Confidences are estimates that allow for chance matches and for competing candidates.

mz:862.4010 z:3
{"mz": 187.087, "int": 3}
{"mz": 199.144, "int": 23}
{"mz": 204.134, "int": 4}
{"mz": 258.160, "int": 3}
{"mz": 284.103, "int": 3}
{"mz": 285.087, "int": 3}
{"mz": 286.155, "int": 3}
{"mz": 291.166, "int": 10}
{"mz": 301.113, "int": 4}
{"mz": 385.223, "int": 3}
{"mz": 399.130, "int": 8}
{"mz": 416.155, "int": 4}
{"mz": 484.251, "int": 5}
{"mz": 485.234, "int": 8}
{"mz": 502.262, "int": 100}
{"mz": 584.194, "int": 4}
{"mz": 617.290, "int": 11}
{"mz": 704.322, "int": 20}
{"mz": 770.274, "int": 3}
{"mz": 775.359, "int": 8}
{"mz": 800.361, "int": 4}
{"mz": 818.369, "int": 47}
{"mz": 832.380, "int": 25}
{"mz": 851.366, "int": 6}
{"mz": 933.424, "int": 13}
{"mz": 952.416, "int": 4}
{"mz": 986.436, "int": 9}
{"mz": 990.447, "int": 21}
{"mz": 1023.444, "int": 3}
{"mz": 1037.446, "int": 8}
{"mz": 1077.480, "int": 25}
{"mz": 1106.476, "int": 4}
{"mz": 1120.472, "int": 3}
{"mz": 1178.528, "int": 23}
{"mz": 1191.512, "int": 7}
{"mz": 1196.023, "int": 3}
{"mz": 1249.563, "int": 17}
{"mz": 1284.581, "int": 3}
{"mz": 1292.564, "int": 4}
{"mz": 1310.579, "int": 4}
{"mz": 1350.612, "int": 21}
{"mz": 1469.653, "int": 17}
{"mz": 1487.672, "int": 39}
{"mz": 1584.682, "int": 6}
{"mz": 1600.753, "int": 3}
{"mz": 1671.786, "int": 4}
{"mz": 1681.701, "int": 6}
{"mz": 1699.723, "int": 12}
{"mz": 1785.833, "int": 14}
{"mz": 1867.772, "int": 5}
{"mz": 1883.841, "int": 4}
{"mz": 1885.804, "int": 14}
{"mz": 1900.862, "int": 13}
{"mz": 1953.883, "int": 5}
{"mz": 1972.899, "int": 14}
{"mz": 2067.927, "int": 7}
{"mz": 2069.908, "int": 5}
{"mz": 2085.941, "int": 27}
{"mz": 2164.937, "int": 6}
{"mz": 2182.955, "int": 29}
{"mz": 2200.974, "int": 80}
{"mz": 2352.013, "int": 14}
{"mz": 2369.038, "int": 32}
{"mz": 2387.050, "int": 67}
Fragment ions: 204.134 y2, 291.166 y3, 502.262 y5, 617.290 y6, 704.322 y7, 775.359 y8, 832.380 y9, 933.424 y10, 990.447 y11, 1077.480 y12, 1178.528 y13, 1249.563 y14, 1350.612 y15, 1487.672 y16, 1600.753 y17, 1671.786 y18, 1785.833 y19, 1900.862 y20, 2085.941 y22, 2200.974 y23, 2387.050 y24, 199.144 b2, 385.223 b3, 800.361 b7, 484.251 y5-H2O, 485.234 y5-NH3, 1469.653 y16-H2O, 1883.841 y20-NH3, 1953.883 y21-H2O, 2067.927 y22-H2O, 2182.955 y23-H2O, 2369.038 y24-H2O, 818.369 b16-NH3++, 258.160 int. VW-CO, 286.155 int. VW, 301.113 int. N[Deamidated]NA, 416.155 int. WN[Deamidated]N
Proposed peptides:
1. VVWN[Deamidated]NADNAIHTATSGTGASDPNSGK (75%)
2. VVWNN[Deamidated]ADNAIHTATSGTGASDPNSGK (20%)
Protein: Putative blue (Type 1) copper domain protein (NVIE_027550, A0A060HVG4); Location: 102-127; Taxon: Nitrososphaera viennensis; Neutral mass: 2584.181 Da

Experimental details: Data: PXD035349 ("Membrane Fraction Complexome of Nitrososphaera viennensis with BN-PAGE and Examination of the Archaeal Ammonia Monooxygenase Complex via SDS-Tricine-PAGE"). Taxonomy: Nitrososphaera viennensis EN76. Recorded for this sample: strain: EN76; material: membrane fraction; medium: freshwater medium with ammonium chloride and pyruvate; setting: continuous bioreactor culture; extract: n-dodecyl-beta-D-maltoside solubilised membrane proteins, gel bands. Digestion: trypsin. MS used: Q Exactive HF. Fragment m/z values are singly charged equivalents where a charge could be assigned, and as recorded otherwise.